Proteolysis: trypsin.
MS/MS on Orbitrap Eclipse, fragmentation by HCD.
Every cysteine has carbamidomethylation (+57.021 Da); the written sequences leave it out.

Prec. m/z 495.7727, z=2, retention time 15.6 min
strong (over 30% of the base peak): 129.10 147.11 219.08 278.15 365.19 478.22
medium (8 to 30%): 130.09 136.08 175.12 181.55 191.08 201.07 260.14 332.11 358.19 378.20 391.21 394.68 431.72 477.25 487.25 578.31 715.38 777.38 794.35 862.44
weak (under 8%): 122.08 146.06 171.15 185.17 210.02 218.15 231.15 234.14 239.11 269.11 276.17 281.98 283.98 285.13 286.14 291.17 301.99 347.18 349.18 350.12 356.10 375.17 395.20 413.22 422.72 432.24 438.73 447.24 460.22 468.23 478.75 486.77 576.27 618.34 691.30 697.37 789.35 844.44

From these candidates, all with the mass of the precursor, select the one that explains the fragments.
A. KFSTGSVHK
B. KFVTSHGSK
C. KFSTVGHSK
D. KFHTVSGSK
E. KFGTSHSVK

Candidate D: KFHTVSGSK. Number of matched b and y ions: 8 for A, 10 for B, 9 for C, 13 for D and 8 for E.

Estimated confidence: 0.99
Fragment matches: y1 147.11; y2 234.14; y3 291.17; y4 378.20; y6 578.31; y7 715.38; y7^2 358.19; y8 862.44; y8^2 431.72; b2 276.17; b3 413.22; b8 844.44; b8^2 422.72; y1-H2O 129.10; y1-NH3 130.09; y7-H2O 697.37; y7-H2O^2 349.18; prec-H2O^2 486.77; prec-NH3^2 487.25